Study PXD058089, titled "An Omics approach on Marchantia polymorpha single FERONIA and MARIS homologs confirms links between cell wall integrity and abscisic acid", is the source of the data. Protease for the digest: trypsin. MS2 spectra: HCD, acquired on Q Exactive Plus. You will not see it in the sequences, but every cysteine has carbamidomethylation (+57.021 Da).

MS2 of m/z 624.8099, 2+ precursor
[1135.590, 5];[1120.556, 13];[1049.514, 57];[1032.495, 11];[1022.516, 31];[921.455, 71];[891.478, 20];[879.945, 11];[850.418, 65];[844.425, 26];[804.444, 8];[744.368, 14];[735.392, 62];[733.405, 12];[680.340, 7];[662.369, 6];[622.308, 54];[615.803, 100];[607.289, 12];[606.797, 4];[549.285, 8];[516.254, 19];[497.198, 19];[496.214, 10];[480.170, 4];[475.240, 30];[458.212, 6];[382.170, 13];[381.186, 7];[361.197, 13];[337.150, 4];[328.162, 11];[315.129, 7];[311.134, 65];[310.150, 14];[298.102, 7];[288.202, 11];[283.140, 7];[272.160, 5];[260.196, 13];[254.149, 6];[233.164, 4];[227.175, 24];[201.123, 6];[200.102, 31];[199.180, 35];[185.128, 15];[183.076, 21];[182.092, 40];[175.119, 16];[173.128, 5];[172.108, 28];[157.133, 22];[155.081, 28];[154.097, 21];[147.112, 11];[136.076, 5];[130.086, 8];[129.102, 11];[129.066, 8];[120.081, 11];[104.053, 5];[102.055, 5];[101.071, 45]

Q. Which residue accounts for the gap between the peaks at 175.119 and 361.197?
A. The residue mass of tryptophan (W) is 186.079, which matches the gap of 186.078.

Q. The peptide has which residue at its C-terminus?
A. R = arginine.

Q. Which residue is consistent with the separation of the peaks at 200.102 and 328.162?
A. They sit 128.060 apart, and that matches glutamine (Q) (residue mass 128.059).

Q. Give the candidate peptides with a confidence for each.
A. QAQADLFNWR, 99%

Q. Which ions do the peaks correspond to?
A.
175.119: y1+
361.197: y2+
475.240: y3+
622.308: y4+
735.392: y5+
850.418: y6+
921.455: y7+
1049.514: y8+
1120.556: y9+
200.102: b2+
328.162: b3+
458.212: y3-NH3+
1032.495: y8-NH3+
516.254: y8-H2O++
182.092: b2-H2O+
183.076: b2-NH3+
310.150: b3-H2O+
311.134: b3-NH3+
381.186: b4-H2O+
382.170: b4-NH3+
496.214: b5-H2O+
497.198: b5-NH3+
101.071: a1+
172.108: a2+
615.803: precursor-H2O++
315.129: internal QAD
120.081: immonium F
Likely co-fragmented peptide: ILMSAALSSDLK, charge 2, m/z 624.85; its peaks: y1+ 147.112, b2+ 227.175, y2+ 260.196, y5+ 549.285, y6+ 662.369, y7+ 733.405, y8+ 804.444, y9+ 891.478, y10+ 1022.516